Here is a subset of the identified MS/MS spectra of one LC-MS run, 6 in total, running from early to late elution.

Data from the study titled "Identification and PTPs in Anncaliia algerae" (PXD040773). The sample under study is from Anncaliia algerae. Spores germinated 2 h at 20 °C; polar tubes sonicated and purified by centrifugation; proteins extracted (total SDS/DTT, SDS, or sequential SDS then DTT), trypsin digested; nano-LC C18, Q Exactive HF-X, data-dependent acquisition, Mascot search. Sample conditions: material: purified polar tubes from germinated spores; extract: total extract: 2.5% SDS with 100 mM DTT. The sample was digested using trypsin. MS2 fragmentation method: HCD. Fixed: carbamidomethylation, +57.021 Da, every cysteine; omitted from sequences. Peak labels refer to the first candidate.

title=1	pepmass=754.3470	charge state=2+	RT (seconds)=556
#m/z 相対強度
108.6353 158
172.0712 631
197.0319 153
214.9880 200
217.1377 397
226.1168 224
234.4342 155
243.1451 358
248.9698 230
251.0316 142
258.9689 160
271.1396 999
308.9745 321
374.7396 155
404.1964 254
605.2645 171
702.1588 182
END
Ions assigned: [(404.1964, "y3 +PCK"), (172.0712, "b2 +GN"), (271.1396, "b3 +V"), (243.1451, "a3")]
Suggested sequence: GNVISDM(+15.99)KNEPCK (highly likely)
Molecular formula: C60H102N18O23S2
Mass error: -0.8 ppm
Bond coverage: 3 of 12
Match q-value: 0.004
Residues the ladder does not order: G1-N2, I4-E10, P11-K13

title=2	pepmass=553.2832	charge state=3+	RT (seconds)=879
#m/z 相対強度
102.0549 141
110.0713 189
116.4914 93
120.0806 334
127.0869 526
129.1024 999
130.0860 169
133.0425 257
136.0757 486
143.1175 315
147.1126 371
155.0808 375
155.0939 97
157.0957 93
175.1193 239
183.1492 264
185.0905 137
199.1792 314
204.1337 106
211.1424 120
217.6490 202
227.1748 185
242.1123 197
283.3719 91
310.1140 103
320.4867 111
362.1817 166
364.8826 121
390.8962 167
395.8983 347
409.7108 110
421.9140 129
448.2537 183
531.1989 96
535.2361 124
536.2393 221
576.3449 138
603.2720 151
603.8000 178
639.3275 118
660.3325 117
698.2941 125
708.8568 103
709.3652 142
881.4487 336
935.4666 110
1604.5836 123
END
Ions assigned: [(147.1126, "y1 +K"), (204.1337, "y2 +G"), (448.2537, "y4 +PF"), (576.3449, "y5 +K"), (603.8000, "y10²⁺"), (660.3325, "y11²⁺ +I"), (708.8568, "y12²⁺ +P"), (155.0808, "b2 +GP"), (242.1123, "b3 +S"), (129.1024, "y1-H2O"), (130.0860, "y1-NH3"), (127.0869, "a2"), (110.0713, "Imm-H"), (120.0806, "Imm-F"), (136.0757, "Imm-Y")]
Suggested sequence: GPSPIYQSHDKPFGK (almost certain)
Molecular formula: C76H112N20O22
Mass error: +1.1 ppm
Bond coverage: 8 of 14
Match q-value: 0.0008
Residues the ladder does not order: G1-P2, Y6-D10, P12-F13

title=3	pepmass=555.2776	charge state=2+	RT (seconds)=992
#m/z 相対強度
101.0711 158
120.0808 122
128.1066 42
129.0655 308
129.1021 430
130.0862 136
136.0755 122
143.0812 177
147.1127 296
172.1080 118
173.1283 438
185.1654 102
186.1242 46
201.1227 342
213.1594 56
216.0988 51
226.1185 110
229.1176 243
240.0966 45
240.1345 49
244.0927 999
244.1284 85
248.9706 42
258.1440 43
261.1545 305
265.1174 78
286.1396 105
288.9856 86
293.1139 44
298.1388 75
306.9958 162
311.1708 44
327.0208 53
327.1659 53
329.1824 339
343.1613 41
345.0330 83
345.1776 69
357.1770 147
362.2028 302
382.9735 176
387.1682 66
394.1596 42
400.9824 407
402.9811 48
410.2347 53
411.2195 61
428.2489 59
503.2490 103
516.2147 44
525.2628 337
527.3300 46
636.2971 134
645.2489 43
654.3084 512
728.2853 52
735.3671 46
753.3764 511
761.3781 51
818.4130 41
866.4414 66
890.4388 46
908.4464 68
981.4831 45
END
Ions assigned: [(147.1127, "y1 +K"), (261.1545, "y2 +N"), (362.2028, "y3 +T"), (525.2628, "y4 +Y"), (654.3084, "y5 +E"), (753.3764, "y6 +V"), (981.4831, "y8 +DL"), (129.0655, "b2 +AG"), (244.0927, "b3 +D"), (357.1770, "b4 +L"), (129.1021, "y1-H2O"), (130.0862, "y1-NH3"), (244.1284, "y2-NH3"), (345.1776, "y3-NH3"), (636.2971, "y5-H2O"), (735.3671, "y6-H2O"), (101.0711, "a2"), (216.0988, "a3"), (329.1824, "a4"), (185.1654, "internal-LV-CO"), (201.1227, "internal-DL-CO"), (213.1594, "internal-LV"), (229.1176, "internal-DL"), (265.1174, "internal-YT"), (286.1396, "internal-GDL"), (293.1139, "internal-EY"), (394.1596, "internal-EYT"), (136.0755, "Imm-Y")]
Suggested sequence: AGDLVEYTNK (almost certain)
Molecular formula: C48H76N12O18
Mass error: +0.5 ppm
Bond coverage: 8 of 9
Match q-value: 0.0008
Residues the ladder does not order: A1-G2

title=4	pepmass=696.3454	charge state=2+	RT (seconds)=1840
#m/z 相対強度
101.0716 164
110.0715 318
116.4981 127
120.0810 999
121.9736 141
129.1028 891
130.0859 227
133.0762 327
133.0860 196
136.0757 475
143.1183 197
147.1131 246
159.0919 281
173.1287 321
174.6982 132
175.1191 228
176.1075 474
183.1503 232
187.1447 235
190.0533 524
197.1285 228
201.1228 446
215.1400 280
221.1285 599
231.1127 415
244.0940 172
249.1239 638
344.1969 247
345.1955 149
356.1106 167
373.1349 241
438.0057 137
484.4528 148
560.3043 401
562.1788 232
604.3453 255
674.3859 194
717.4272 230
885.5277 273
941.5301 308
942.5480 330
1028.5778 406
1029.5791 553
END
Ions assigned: [(175.1191, "y1 +R"), (604.3453, "y5"), (717.4272, "y6 +I"), (190.0533, "b1 +(+42.01)-M(+15.99)"), (562.1788, "b4 +DQE"), (941.5301, "y8-H2O"), (101.0716, "Imm-Q")]
Suggested sequence: (+42.01)-M(+15.99)DQEIISTIQR (highly likely)
Molecular formula: C57H98N16O22S
Mass error: +0.0 ppm
Bond coverage: 5 of 10
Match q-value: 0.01
Residues the ladder does not order: D2-E4, S7-Q10

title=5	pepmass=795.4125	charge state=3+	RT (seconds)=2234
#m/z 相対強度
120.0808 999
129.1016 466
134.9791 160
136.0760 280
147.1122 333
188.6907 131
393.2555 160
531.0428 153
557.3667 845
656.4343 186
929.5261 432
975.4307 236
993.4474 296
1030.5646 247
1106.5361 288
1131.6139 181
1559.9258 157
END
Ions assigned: [(147.1122, "y1 +K"), (557.3667, "y5"), (656.4343, "y6 +V"), (929.5261, "y9 +GSE"), (1030.5646, "y10 +T"), (1131.6139, "y11 +T"), (993.4474, "b8"), (1106.5361, "b9 +I"), (129.1016, "y1-H2O"), (975.4307, "b8-H2O"), (120.0808, "Imm-F"), (136.0760, "Imm-Y")]
Suggested sequence: KEENYDLTIFTTGSEVPLSLK (highly likely)
Molecular formula: C107H170N24O37
Mass error: -0.1 ppm
Bond coverage: 8 of 20
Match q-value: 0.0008
Residues the ladder does not order: K1-T8, G13-E15, P17-L20

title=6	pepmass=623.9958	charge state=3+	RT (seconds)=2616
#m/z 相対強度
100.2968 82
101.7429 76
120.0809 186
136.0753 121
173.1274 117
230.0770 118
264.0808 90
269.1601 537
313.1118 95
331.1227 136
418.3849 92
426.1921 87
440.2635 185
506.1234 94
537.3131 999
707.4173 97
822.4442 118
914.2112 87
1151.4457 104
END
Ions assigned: [(440.2635, "y4"), (537.3131, "y5 +P"), (269.1601, "y5²⁺"), (707.4173, "y7 +GI"), (822.4442, "y8 +D"), (230.0770, "b2 +DN"), (331.1227, "b3 +T"), (313.1118, "b3-H2O"), (120.0809, "Imm-F")]
Suggested sequence: DNTLLGSFSLDGIPPAPR (highly likely)
Molecular formula: C83H132N22O27
Mass error: +1.3 ppm
Bond coverage: 6 of 17
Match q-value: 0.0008
Residues the ladder does not order: D1-N2, L4-L10, G12-I13, P15-R18